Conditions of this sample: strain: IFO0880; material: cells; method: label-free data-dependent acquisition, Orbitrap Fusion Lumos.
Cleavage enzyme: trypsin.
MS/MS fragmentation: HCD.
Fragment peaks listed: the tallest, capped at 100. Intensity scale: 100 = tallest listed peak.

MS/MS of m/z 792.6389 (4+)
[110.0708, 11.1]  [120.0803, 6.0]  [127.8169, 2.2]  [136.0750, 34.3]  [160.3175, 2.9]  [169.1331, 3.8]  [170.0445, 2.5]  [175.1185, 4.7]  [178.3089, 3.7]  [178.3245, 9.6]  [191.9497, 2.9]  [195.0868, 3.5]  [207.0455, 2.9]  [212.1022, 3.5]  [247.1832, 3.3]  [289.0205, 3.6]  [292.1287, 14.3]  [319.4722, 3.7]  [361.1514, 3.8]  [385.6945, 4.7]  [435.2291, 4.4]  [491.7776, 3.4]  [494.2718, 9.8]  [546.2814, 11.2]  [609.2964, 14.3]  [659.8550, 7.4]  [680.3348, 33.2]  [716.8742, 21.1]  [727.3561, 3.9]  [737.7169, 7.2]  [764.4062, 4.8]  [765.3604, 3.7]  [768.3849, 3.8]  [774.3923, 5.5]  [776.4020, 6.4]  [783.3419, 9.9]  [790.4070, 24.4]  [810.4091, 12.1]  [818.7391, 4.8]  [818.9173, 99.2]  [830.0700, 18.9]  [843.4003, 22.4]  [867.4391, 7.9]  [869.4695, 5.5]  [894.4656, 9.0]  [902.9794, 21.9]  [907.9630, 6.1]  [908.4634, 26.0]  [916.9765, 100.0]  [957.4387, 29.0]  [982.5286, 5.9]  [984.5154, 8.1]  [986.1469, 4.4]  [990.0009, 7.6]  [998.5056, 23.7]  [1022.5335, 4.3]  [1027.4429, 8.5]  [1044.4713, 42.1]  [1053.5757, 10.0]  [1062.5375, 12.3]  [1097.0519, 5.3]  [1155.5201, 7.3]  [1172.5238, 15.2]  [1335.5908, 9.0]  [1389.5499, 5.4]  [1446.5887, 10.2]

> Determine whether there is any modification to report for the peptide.
No, there is none to report.

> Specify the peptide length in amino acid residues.
A total of 29 residues.

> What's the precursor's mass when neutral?
The calculation (m/z − 1.00728) × 4 returns 3166.526 Da.

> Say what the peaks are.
{"imm. H": 110.0708, "imm. F": 120.0803, "imm. Y": 136.0750, "y1": 175.1185, "int. YQ": 292.1287, "b8++": 385.6945, "b9++": 435.2291, "b10++": 491.7776, "y4": 494.2718, "b16+++": 546.2814, "y5": 609.2964, "b13++": 659.8550, "y6": 680.3348, "b14++": 716.8742, "b21+++": 737.7169, "b15++": 790.4070, "b16-NH3++": 810.4091, "b16++": 818.9173, "b23+++": 830.0700, "y7": 843.4003, "b17++": 867.4391, "b9": 869.4695, "b18-H2O++": 907.9630, "b18-NH3++": 908.4634, "b18++": 916.9765, "y8": 957.4387, "b10": 982.5286, "b19-NH3++": 990.0009, "b19++": 998.5056, "y9-NH3": 1027.4429, "y9": 1044.4713, "b11": 1053.5757, "b20++": 1062.5375, "b21-H2O++": 1097.0519, "y10-NH3": 1155.5201, "y10": 1172.5238, "y11": 1335.5908}

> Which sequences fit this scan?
{"QRGSGVNAVLAHQNFGPVYQSNYADTFAR": "near certain, 98%"}

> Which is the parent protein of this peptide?
XPG I-region protein (Rt10032_c01g0079, A0A511K6U0, Rhodotorula toruloides), residues 256 to 284 (not unique: other genes encoding it, 3).

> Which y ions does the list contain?
y1, y4, y5, y6, y7, y8, y9, y10 and y11.

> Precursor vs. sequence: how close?
The m/z calculates to 792.6406, so the error is -2.1 ppm.

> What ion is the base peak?
The peak at m/z 916.9765 belongs to b18++, i.e. the first 18 residues (QRGSGVNAVLAHQNFGPV), charge 2+.